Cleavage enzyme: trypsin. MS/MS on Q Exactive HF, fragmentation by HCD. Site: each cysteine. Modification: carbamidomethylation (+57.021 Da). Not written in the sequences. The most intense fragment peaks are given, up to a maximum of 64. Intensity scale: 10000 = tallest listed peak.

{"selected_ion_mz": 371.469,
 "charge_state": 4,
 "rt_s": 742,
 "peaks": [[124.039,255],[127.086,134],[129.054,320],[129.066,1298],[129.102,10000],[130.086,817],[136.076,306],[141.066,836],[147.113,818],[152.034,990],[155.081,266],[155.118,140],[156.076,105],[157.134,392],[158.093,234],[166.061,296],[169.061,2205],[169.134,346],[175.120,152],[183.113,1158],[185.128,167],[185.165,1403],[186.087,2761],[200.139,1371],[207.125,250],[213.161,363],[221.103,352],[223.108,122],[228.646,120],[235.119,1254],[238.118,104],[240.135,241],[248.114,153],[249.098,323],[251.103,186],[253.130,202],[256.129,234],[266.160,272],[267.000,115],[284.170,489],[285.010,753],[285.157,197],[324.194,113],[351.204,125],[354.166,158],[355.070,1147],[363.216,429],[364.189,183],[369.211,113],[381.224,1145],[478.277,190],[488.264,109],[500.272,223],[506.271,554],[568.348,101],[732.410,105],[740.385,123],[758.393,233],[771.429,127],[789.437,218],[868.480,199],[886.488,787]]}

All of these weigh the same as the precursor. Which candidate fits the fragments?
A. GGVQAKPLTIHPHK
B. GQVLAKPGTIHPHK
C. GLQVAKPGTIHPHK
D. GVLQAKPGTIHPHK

It is B, GQVLAKPGTIHPHK.

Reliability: 0.99
Assignments: 147.113: y1+; 284.170: y2+; 381.224: y3+; 732.410: y6+; 789.437: y7+; 886.488: y8+; 186.087: b2+; 285.157: b3+; 129.102: y1-H2O+; 130.086: y1-NH3+; 266.160: y2-H2O+; 363.216: y3-H2O+; 500.272: y4-H2O+; 771.429: y7-H2O+; 868.480: y8-H2O+; 169.061: b2-NH3+; 158.093: a2+; 238.118: int(PGT-H2O); 256.129: int(PGT); 369.211: int(PGTI); 506.271: int(PGTIH)